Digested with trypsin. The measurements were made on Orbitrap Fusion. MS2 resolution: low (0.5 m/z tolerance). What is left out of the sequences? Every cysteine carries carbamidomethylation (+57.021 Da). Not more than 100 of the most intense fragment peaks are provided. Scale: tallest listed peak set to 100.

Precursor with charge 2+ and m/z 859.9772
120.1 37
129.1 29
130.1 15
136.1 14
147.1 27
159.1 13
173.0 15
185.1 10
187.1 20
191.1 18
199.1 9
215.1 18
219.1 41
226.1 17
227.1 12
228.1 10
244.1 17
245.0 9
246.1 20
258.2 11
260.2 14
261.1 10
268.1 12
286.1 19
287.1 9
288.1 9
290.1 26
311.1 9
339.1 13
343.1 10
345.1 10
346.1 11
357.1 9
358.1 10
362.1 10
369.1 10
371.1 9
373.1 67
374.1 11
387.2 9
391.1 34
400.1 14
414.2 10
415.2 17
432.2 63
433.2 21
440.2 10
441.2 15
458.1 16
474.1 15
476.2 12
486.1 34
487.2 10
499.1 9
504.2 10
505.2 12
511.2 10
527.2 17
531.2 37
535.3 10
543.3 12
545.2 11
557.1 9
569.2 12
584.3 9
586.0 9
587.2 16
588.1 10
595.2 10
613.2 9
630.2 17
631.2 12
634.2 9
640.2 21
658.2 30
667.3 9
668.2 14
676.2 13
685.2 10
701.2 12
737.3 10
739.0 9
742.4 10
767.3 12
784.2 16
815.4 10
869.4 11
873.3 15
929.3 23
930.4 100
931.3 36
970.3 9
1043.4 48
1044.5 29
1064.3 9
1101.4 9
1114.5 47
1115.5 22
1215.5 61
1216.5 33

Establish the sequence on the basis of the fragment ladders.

Precursor: m/z 859.9772; charge: 2+; neutral mass: 1717.940 Da.

y series (read from the C-terminus; start 19.018, water plus a proton):
y1 147.1: +128.1 = K/Q
y2 246.1: +99.0 = V
y3 432.2: +186.1 = W
y4 531.2: +99.0 = V
y5 630.2: +99.0 = V
y7 873.3: +243.1 = possibly D + K/Q, or E + N, or G + W, or R + S
y8 930.4: +57.1 = G
y9 1043.4: +113.0 = L/I
y10 1114.5: +71.1 = A
y11 1215.5: +101.0 = T
From the last y ion to the intact peptide (MH+): 503.4 = an open gap

b series, N-terminal end first, starting from the mass of a proton (1.007):
b2 219.1: +218.1 = possibly A + F, or A + M(+15.99), or M + S
b3 290.1: +71.0 = A
b4 391.1: +101.0 = T
b5 504.2: +113.1 = L/I
b7 676.2: +172.0 = possibly A + T, or D + G

So far the sequence reads <gap 218.1>ATLTALG<gap 243.1>VVWV(K/Q), with masses in place of the unread parts. Leu and Ile weigh the same, so both are written L.

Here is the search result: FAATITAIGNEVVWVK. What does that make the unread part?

218.1: FA, 218.106 by calculation
243.1: NE, 243.086 by calculation
Peptide mass: 1717.940 Da (calculated).

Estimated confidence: 99%
Fragment ions:
y1-H2O	129.1
y1	147.1
imm. W	159.1
a2	191.1
b2	219.1
y2	246.1
b3	290.1
b4-H2O	373.1
b4-H2O+i	374.1
b4	391.1
y3-H2O	414.2
y3-NH3	415.2
y3	432.2
y3+i	433.2
a5	476.2
b5-H2O	486.1
b5-H2O+i	487.2
b5	504.2
y4	531.2
b6-H2O	587.2
y5	630.2
b7-H2O	658.2
b7	676.2
y7	873.3
y8	930.4
y8+i	931.3
y9	1043.4
y9+i	1044.5
y10	1114.5
y10+i	1115.5
y11	1215.5
y11+i	1216.5